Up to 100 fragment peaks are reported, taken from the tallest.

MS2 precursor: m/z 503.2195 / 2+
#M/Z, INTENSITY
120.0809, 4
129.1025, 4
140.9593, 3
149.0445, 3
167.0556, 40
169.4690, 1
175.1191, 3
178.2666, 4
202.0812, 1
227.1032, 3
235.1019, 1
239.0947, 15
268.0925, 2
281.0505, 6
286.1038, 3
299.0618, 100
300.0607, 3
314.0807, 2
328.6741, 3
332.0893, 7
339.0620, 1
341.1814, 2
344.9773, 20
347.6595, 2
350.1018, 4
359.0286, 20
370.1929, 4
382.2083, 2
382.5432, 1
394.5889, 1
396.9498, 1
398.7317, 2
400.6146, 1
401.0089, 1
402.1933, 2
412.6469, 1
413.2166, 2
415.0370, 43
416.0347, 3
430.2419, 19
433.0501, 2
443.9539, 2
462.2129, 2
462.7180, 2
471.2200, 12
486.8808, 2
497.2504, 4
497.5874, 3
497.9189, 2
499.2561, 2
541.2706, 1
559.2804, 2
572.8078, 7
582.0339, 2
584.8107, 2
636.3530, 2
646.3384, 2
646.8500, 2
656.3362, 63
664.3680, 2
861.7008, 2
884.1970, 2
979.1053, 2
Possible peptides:
#1 DSM(ox)PEPASR - 0.99
Modified residues: oxidation on M3; Calculated monoisotopic mass: 1004.4233 Da; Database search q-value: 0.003; Protein match: Protein canopy homolog 3 (CNPY3, Q9BT09); Taxon: Homo sapiens; Neutral mass: 1004.424 Da
Explained peaks: y1 = 175.1191 | y4 = 430.2419 | y5 = 559.2804 | y6 = 656.3362 | y6++ = 328.6741 | y7++ = 402.1933 | b3 = 350.1018 | y4-NH3 = 413.2166 | y5-H2O = 541.2706 | y7-CH4SO++ = 370.1929 | b3-CH4SO = 286.1038 | b3-H2O = 332.0893 | precursor-CH4SO++ = 471.2200

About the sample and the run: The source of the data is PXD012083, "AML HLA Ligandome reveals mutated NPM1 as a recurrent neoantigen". In terms of species, the sample is from Homo sapiens. The peptides under study were measured in the absence of a protease digestion step. Precursor fragmentation: HCD.